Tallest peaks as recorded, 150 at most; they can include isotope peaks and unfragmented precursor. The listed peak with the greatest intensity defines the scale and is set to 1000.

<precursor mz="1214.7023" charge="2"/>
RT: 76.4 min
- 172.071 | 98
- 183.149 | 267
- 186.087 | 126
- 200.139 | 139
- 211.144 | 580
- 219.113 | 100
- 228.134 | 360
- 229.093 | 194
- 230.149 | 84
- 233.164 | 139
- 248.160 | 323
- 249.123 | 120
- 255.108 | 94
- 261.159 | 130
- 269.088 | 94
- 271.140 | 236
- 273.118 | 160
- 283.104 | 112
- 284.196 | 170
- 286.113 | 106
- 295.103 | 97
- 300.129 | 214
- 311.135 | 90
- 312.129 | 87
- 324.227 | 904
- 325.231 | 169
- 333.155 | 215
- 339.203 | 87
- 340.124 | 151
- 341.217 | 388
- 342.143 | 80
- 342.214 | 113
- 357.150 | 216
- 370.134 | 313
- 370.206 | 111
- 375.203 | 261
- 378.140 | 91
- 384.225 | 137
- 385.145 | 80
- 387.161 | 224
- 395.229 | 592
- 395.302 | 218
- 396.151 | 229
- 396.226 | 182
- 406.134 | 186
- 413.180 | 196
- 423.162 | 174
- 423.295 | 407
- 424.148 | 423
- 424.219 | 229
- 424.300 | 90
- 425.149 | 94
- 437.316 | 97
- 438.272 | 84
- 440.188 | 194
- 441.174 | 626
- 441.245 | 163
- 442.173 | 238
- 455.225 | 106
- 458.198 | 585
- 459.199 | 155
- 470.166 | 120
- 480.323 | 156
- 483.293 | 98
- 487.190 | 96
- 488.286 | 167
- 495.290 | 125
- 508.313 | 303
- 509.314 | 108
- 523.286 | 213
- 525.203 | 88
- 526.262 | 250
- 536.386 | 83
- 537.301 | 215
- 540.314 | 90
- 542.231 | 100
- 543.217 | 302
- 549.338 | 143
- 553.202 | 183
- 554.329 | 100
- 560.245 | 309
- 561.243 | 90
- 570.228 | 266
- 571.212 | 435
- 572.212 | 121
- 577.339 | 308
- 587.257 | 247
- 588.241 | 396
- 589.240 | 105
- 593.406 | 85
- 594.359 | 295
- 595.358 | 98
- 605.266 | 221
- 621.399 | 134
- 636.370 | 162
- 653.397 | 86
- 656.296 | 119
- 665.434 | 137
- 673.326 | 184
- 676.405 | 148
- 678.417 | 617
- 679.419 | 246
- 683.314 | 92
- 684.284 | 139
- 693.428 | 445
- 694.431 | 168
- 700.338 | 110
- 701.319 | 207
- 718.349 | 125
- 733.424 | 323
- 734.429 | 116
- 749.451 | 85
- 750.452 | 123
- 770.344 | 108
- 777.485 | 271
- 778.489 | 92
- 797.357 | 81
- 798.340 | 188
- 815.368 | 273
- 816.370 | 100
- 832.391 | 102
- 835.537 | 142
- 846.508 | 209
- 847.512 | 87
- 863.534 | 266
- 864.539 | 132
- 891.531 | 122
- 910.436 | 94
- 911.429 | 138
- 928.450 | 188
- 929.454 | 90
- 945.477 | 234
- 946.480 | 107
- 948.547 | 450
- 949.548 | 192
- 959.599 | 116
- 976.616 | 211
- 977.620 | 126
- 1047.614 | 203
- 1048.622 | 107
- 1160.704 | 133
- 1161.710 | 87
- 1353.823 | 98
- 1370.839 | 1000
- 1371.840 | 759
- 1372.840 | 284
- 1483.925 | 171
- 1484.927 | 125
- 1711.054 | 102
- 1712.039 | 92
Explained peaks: {"230.149": "y2-H2O", "248.160": "y2", "255.108": "b3-H2O", "271.140": "internal-VGN", "273.118": "b3", "284.196": "internal-GLI", "286.113": "internal-GNN", "300.129": "internal-NNA", "324.227": "internal-LIP", "325.231": "internal-LIP isotope", "333.155": "internal-NAF", "341.217": "internal-INL", "357.150": "internal-GNNA", "370.134": "b4-NH3", "370.206": "internal-VGNV", "375.203": "internal-FIN", "384.225": "internal-LVGN", "387.161": "b4", "395.229": "y3", "423.295": "internal-PLLV", "424.300": "internal-PLLV isotope", "438.272": "internal-NLIP", "440.188": "b5-H2O", "441.174": "b5-NH3", "458.198": "b5", "459.199": "b5 isotope", "488.286": "internal-FINL", "508.313": "y4", "509.314": "y4 isotope", "587.257": "b6-H2O", "588.241": "b6-NH3", "589.240": "b6-NH3 isotope", "594.359": "internal-PLLVGN", "595.358": "internal-PLLVGN isotope", "605.266": "b6", "621.399": "y5", "678.417": "y6", "679.419": "y6 isotope", "700.338": "b7-H2O", "701.319": "b7-NH3", "718.349": "b7", "777.485": "y7", "778.489": "y7 isotope", "815.368": "b8-NH3", "816.370": "b8-NH3 isotope", "832.391": "b8", "891.531": "y8", "928.450": "b9-NH3", "929.454": "b9-NH3 isotope", "945.477": "b9", "946.480": "b9 isotope", "948.547": "y9", "949.548": "y9 isotope", "1047.614": "y10", "1048.622": "y10 isotope", "1160.704": "y11", "1161.710": "y11 isotope", "1353.823": "y13-NH3", "1370.839": "y13", "1371.840": "y13 isotope", "1372.840": "y13 2nd isotope", "1483.925": "y14", "1484.927": "y14 isotope", "1711.054": "y16"}
Likeliest peptide: TGNNAFINLIPLLVGNVGLIFTK (confidence 0.50); TGNNAFLNLIPLLVGNVGLIFTK (confidence 0.50)
Mass alone cannot separate the I and L versions.

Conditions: The enzyme used for digestion was trypsin. Precursors were fragmented using HCD.